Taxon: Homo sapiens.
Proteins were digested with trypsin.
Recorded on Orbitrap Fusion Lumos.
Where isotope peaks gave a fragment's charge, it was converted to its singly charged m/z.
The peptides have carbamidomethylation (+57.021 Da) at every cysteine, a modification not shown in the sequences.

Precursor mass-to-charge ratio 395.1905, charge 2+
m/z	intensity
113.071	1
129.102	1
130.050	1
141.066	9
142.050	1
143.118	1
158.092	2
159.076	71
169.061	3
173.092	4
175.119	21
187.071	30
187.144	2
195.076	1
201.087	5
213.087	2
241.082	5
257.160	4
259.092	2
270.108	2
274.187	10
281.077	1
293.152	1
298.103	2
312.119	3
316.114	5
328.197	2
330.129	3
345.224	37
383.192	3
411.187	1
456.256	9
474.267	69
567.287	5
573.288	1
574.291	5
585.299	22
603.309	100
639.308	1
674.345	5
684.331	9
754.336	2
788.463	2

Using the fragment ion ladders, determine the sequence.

The precursor sits at m/z 395.1905 with charge 2+, so the neutral mass is 788.366 Da.

y ions: C-terminus first, starting mass water plus a proton (19.018):
y1 175.119: +156.101 = R
y2 274.187: +99.068 = V
y3 345.224: +71.037 = A
y4 474.267: +129.043 = E
y5 603.309: +129.042 = E
y6 674.345: +71.036 = A
From the final y ion to the full peptide (MH+): 115.03 = D

b ladder, starting at 1.007 for a proton, read from the N-terminus:
b ion 187.071: +186.064 = a gap consistent with W, or A + D, or E + G
b ion 316.114: +129.043 = E

Peptide matched to the spectrum: DAEEAVR, computed mass 788.366 Da.

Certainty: 99%
Peak assignments: [(158.092, "y1-NH3"), (159.076, "a2"), (169.061, "b2-H2O"), (173.092, "internal AE-CO"), (175.119, "y1"), (187.071, "b2"), (201.087, "internal AE"), (241.082, "internal EE-H2O"), (257.160, "y2-NH3"), (259.092, "internal EE"), (274.187, "y2"), (293.152, "y5-H2O++"), (298.103, "b3-H2O"), (312.119, "internal AEE-H2O"), (316.114, "b3"), (328.197, "y3-NH3"), (330.129, "internal AEE"), (345.224, "y3"), (456.256, "y4-H2O"), (474.267, "y4"), (585.299, "y5-H2O"), (603.309, "y5"), (674.345, "y6")]